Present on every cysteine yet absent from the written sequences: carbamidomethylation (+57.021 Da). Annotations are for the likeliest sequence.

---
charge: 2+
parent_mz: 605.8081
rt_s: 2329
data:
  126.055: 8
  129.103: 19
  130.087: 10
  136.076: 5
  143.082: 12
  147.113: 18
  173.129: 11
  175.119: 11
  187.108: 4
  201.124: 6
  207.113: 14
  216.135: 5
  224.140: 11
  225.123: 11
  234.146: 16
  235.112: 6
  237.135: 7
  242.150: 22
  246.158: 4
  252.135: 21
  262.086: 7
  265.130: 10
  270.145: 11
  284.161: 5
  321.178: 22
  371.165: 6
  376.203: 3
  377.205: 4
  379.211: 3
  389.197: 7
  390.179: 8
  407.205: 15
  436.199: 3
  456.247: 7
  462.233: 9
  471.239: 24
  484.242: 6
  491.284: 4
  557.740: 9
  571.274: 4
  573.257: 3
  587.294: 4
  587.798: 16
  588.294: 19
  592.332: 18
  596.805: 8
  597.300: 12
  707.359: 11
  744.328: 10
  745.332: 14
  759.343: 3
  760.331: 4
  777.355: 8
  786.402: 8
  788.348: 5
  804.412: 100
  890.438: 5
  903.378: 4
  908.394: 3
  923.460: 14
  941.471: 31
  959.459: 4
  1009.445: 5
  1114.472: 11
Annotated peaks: 129.103 -> y1-H2O, 130.087 -> y1-NH3, 143.082 -> a1, 147.113 -> y1, 173.129 -> internal IS-CO, 201.124 -> internal IS, 216.135 -> y2-H2O, 234.146 -> y2, 237.135 -> internal VH, 242.150 -> a2, 252.135 -> b2-H2O, 270.145 -> b2, 321.178 -> y3, 379.211 -> a3, 389.197 -> b3-H2O, 390.179 -> b3-NH3, 407.205 -> b3, 462.233 -> y9-H2O++, 471.239 -> y9++, 484.242 -> internal PDTGI, 491.284 -> y5, 571.274 -> internal PDTGIS, 592.332 -> y6, 596.805 -> precursor-H2O++, 597.300 -> precursor-NH3++, 707.359 -> y7, 759.343 -> b7-H2O, 760.331 -> b7-NH3, 777.355 -> b7, 786.402 -> y8-H2O, 804.412 -> y8, 890.438 -> b8, 923.460 -> y9-H2O, 941.471 -> y9, 959.459 -> b9-H2O
Call: [+42.0106]-QVHPDTGISSK (confidence 80%)
Observed mass: 1209.602 Da

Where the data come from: Sample origin: Bombyx mori. Developmental time course of the silkworm Bombyx mori covering egg, larval, pupal and adult stages, profiled by paired proteomics and 3' RNA-seq from the same whole-animal samples. Five pooled replicates per timepoint were measured by label-free single-shot proteomics to characterise stage-specific protein dynamics and compare them with transcripts and with Drosophila melanogaster. Digestion of the proteins employed trypsin. The instrument in this experiment was Orbitrap Exploris 480; ions were fragmented by HCD.